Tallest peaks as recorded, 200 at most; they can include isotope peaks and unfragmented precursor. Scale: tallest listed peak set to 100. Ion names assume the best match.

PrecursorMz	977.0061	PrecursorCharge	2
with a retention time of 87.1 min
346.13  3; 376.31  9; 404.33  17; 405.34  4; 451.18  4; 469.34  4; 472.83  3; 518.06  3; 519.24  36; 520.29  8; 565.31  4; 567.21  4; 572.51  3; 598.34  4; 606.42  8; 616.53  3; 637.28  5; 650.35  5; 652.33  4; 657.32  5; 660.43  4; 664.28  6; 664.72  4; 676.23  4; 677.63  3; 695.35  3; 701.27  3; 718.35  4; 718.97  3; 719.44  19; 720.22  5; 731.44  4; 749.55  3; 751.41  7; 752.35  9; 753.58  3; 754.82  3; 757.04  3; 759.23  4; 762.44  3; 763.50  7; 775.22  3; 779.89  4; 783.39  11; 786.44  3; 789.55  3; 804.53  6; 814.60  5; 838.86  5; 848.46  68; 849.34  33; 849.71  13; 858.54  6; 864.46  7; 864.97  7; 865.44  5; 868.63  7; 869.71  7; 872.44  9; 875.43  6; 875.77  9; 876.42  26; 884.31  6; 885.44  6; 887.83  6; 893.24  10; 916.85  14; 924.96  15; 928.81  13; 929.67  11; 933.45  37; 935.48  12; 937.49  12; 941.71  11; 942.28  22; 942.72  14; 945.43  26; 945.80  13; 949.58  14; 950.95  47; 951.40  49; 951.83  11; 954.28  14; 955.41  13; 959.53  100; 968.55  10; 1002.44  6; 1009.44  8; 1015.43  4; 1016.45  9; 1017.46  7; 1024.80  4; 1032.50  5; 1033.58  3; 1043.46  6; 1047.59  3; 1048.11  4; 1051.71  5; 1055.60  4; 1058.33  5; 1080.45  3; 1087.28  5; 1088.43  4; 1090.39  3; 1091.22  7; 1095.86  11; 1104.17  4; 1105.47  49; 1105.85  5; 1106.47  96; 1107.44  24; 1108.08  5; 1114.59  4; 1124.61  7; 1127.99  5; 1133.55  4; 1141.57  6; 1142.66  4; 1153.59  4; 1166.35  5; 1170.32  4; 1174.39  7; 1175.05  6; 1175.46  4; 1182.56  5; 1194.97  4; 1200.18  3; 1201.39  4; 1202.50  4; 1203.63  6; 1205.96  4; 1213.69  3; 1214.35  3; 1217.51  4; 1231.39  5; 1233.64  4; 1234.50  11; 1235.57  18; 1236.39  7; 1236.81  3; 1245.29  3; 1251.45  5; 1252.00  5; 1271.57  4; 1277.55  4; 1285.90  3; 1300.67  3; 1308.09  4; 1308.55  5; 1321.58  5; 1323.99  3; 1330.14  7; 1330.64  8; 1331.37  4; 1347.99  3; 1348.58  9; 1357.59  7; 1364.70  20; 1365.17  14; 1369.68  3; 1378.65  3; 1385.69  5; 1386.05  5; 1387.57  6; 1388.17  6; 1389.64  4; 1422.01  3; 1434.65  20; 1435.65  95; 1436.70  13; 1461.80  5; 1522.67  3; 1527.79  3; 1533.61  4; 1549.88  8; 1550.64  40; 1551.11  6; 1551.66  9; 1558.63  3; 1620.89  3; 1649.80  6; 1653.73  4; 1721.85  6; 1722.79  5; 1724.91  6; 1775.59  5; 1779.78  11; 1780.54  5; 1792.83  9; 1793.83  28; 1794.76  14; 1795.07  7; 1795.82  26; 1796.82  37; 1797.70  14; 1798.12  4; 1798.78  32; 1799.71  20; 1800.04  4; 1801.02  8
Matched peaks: 650.35 = y5, 751.41 = y6, 937.49 = y7, 1105.47 = y9, 1234.50 = y10, 1434.65 = y12, 404.33 = b1, 519.24 = b2, 606.42 = b3, 719.44 = b4, 848.46 = b5, 945.43 = b6, 1016.45 = b7, 1649.80 = b12, 1217.51 = y10-NH3, 1330.64 = y11-NH3, 376.31 = a1, 405.34 = b1+i, 520.29 = b2+i, 849.34 = b5+i
Candidate: [+304.2071]-VDSLEPAWTAFQER
Confidence: very strong
Monoisotopic mass: 1951.9964 Da
Matched intensity: 18%
Bond coverage: 10 of 13
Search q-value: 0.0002
Organism: Streptomyces formicae
Precursor neutral mass: 1951.998 Da
Residues the ladder does not order: A10-Q12, E13-R14

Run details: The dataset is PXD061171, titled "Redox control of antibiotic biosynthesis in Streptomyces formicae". Organism of origin: Streptomyces formicae. Sample conditions: material: whole-cell biomass; medium: SFM agar; time: 5 days growth. Digestion protease: trypsin. The measurements used Orbitrap Eclipse as the mass spectrometer and CID for fragmentation. Fragment tolerance: 0.5 m/z.